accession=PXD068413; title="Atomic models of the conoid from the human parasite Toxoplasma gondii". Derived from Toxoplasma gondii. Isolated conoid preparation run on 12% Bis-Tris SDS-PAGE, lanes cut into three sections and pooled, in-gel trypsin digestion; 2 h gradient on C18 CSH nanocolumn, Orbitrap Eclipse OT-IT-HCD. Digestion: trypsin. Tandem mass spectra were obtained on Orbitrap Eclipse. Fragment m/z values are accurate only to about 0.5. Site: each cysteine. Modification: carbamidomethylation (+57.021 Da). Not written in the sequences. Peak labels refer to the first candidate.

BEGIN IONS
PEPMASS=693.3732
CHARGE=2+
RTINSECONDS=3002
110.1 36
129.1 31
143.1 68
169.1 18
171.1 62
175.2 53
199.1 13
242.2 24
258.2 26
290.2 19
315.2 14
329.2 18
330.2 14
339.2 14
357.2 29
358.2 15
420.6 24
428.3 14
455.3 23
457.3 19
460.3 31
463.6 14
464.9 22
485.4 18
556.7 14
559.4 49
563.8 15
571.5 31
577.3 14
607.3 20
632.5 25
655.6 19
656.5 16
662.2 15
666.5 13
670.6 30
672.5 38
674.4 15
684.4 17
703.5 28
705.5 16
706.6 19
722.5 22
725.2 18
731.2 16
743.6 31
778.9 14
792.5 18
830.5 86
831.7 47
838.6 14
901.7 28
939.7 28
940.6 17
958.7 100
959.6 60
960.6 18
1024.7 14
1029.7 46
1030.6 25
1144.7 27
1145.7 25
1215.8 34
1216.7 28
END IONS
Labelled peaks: a2 at 143.1, b2 at 171.1, y1 at 175.2, b3 at 242.2, y2 at 290.2, a4 at 329.2, b4-H2O at 339.2, b4 at 357.2, b5 at 428.3, a6 at 457.3, y4 at 460.3, b6 at 485.4, y5 at 559.4, y6 at 672.5, precursor-H2O^2 at 684.4, y7 at 743.6, y8 at 830.5, y8+i at 831.7, y9 at 901.7, y10 at 958.7, y10+i at 959.6, y11 at 1029.7, y11+i at 1030.6, y12 at 1144.7, y12+i at 1145.7, y13 at 1215.8, y13+i at 1216.7
Proposed sequence: AVADAGASAIVAVDR
Reliability: 99%
Mods: none; Molecular formula: C58H100N18O21; Mass error: +0.6 ppm; Explained intensity: 58%; Observed mass: 1384.732 Da